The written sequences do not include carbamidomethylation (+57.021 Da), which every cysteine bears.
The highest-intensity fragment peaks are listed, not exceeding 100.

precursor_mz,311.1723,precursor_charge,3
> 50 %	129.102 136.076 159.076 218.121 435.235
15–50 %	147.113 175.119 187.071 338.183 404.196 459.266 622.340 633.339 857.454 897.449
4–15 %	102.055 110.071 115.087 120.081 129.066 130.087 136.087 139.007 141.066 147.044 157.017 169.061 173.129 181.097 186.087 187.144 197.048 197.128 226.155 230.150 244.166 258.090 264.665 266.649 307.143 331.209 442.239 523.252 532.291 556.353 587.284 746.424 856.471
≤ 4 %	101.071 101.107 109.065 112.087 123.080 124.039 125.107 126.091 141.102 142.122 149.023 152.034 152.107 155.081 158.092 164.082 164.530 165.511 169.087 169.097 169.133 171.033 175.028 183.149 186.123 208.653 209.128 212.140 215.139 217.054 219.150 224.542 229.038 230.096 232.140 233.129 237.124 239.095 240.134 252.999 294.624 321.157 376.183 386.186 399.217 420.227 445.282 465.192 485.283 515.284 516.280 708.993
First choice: GQLTKPCK
Match probability: 99%
Mass error: -0.7 ppm
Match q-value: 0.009
Peak identities:
101.071	immonium Q
101.107	immonium K
129.102	y1-H2O
130.087	y1-NH3
147.113	y1
158.092	a2
169.061	b2-NH3
186.087	b2
266.649	y4++
307.143	y2
386.186	y3-H2O
404.196	y3
532.291	y4
633.339	y5
746.424	y6
856.471	y7-H2O
857.454	y7-NH3

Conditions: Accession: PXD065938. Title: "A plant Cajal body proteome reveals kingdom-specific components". Sampled organism(s): Nicotiana benthamiana. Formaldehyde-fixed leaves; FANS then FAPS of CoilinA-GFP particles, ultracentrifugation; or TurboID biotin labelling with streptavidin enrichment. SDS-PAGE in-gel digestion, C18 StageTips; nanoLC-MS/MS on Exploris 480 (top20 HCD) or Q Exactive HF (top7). Sample conditions: material: leaf nuclear fractions and isolated Cajal bodies; extract: fluorescence-activated sorted nuclei and particles, crosslink reversed; method: label-free, Orbitrap Exploris 480, top20 HCD; pooled peak list. The peptides result from digestion with trypsin. Charge deconvolution was applied to those fragments whose charge was readable.